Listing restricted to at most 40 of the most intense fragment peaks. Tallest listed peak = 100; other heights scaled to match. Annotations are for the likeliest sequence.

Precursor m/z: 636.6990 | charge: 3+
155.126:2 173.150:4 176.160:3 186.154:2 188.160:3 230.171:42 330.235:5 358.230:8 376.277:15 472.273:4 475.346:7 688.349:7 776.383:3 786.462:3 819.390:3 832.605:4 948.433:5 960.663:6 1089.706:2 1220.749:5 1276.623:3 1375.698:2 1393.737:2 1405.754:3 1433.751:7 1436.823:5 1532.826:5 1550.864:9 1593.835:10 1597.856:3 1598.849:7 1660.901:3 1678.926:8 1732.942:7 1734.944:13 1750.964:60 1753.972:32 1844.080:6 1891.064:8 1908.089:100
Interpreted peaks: 376.277 is y1 +K(+229.16); 475.346 is y2 +V; 832.605 is y3 +K(+229.16); 960.663 is y4 +Q; 1089.706 is y5 +E; 1220.749 is y6 +M; 1436.823 is y8 +SE; 1550.864 is y9 +N; 358.230 is b1 +(+229.16)-Q; 472.273 is b2 +N; 688.349 is b4 +SE; 819.390 is b5 +M; 948.433 is b6 +E; 1433.751 is b8 +QK(+229.16); 1532.826 is b9 +V; 330.235 is a1; 1405.754 is a8; 1908.089 is precursor; 230.171 is tag ion
Putative peptide: (+229.16)-QNSEMEQK(+229.16)VK(+229.16)
Confidence: 0.99
Modified residues: a TMT 6/10/11-plex tag on the N-terminus, a TMT 6/10/11-plex tag on K8 and a TMT 6/10/11-plex tag on K10
Elemental formula: C73[13C]12H145N18[15N]3O25S
Calculated monoisotopic mass: 1907.0755 Da
Precursor mass error: -0.2 ppm
Cleavages seen: 8 of 9
From protein: Golgin subfamily A member 4 (GOLGA4, Q13439)
Location: 873-882
Protein's organism: Homo sapiens
Precursor neutral mass: 1907.075 Da
Order not shown by the fragments: S3-E4

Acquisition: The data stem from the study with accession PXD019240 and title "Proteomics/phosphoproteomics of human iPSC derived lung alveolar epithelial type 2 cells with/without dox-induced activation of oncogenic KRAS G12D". Sample source (organism): Homo sapiens. Conditions of this sample: strain: iPSC line with NKX2-1 GFP and SFTPC tdTomato reporters; material: iPSC-derived alveolar epithelial type 2 cells; genotype: doxycycline-inducible KRAS G12D in AAVS1; extract: whole proteome; tmt mix: doxycycline vs vehicle. The protease used was trypsin. MS/MS acquired on Q Exactive HF-X. These are deconvoluted peaks, so an ion of higher charge, the precursor included, can appear at its 1+ m/z.